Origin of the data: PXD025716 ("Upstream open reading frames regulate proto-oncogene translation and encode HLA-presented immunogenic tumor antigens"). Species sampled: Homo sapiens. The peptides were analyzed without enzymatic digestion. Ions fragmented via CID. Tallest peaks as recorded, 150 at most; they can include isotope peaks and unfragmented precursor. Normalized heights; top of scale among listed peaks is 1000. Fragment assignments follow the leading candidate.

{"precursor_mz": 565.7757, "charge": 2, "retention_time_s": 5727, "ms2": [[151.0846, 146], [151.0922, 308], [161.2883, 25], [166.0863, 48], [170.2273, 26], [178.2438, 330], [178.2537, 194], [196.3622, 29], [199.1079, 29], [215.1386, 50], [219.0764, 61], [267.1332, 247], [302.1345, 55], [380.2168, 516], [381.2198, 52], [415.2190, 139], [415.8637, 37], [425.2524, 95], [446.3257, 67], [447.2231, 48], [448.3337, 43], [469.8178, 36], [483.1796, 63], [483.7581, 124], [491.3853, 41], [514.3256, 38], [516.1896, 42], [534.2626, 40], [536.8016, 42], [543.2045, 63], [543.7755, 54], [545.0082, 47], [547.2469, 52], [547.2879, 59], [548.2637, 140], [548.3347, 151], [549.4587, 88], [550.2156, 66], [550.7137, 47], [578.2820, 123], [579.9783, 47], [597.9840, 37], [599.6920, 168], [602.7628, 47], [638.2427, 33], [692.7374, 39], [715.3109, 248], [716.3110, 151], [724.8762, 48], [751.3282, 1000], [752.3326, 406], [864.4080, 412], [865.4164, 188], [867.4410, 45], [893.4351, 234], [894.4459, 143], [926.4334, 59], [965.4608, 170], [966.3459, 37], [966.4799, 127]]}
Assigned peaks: 166.0863 y(1), 267.1332 y(2), 380.2168 y(3), 638.2427 b(5), 751.3282 b(6), 864.4080 b(7), 965.4608 b(8), 381.2198 y(3) isotope, 752.3326 b(6) isotope, 865.4164 b(7) isotope
Best hit: DIFDM(ox)LLTF (confidence 95%)
PTMs: oxidation on M5; Molecular formula: C53H79N9O16S; Precursor error: +0.3 ppm; Share of listed intensity explained: 41%; Cleavages seen: 4 of 8; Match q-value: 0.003; From protein: ADP-ribosylation factor-like protein 2-binding protein (ARL2BP, Q9Y2Y0); Protein positions: 107-115; Precursor neutral mass: 1129.537 Da